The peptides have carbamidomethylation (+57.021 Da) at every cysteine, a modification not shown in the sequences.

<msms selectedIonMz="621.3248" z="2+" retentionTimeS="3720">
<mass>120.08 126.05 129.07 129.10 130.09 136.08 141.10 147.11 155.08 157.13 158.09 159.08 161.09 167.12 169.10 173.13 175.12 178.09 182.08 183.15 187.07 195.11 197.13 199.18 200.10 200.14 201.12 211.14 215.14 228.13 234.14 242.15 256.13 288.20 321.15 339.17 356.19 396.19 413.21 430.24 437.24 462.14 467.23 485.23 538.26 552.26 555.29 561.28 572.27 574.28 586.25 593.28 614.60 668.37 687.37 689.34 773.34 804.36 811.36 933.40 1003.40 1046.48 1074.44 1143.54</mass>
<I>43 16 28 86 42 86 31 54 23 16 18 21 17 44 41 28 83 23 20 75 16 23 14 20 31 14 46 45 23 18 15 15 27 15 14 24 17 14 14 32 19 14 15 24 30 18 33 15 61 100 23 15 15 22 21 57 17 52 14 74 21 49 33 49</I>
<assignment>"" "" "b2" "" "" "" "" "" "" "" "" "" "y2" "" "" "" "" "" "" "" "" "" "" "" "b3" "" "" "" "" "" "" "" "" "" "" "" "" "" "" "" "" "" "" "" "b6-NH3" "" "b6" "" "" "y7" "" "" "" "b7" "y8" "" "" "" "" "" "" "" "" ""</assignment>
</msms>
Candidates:
#1 GAAQNIIPASTGAA | moderate
Measured neutral mass: 1240.635 Da

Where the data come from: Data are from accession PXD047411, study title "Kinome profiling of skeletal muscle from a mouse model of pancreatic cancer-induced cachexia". Organism(s): Mus musculus. Experimental condition: strain: C57BL/6J; material: quadriceps muscle; extract: multiplexed kinase inhibitor bead enrichment. The peptides come from proteins digested with trypsin. Mass spectrometer: Q Exactive HF. Fragmentation method: HCD.